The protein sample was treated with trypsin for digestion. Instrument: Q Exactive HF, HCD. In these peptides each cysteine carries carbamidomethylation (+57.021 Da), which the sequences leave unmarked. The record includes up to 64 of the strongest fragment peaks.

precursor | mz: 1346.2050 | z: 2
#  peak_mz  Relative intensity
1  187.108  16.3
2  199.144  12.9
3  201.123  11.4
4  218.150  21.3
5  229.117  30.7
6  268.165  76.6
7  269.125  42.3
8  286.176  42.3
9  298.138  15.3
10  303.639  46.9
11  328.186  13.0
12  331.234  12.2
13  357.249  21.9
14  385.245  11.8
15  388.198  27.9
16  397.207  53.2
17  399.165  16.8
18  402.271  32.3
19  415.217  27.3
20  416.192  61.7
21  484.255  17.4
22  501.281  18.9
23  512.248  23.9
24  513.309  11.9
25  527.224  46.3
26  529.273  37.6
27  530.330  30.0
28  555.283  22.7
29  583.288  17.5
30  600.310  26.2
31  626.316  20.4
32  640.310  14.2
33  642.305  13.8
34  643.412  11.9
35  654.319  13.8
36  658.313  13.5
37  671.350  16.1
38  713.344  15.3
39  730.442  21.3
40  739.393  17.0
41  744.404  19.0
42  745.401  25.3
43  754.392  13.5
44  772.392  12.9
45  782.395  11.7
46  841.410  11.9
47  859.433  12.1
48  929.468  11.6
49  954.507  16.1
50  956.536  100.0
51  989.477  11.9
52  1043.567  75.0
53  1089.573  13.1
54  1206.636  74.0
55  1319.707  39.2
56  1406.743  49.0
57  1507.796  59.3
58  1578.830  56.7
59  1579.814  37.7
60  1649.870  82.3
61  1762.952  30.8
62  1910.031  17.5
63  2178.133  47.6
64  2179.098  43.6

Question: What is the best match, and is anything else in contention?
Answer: VSVVEPGNFIAATSLYSPESIQAIAK
Chance of being right: 90%

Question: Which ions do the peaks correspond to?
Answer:
956.536	y9
1649.870	y16
268.165	b3-H2O
1043.567	y10
1206.636	y11
416.192	internal PGNF
1507.796	y14
1578.830	y15
1406.743	y13
2178.133	y21
269.125	internal PGN
286.176	b3
1319.707	y12
529.273	internal PGNFI
402.271	y4
1762.952	y17
229.117	internal VE
530.330	y5
415.217	internal SVVE
600.310	internal PGNFIA
745.401	y14-H2O++
357.249	a4
218.150	y2
730.442	y7
626.316	internal PESIQA
1910.031	y18
187.108	b2
754.392	y14++
1089.573	y21++
328.186	internal VVE
199.144	internal VV
331.234	y3
513.309	y5-NH3
643.412	y6
385.245	b4
782.395	b8
929.468	b9
201.123	y2-NH3

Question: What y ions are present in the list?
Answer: y2, y3, y4, y5, y6, y7, y9, y10, y11, y12, y13, y14, y15, y16, y17, y18 and y21.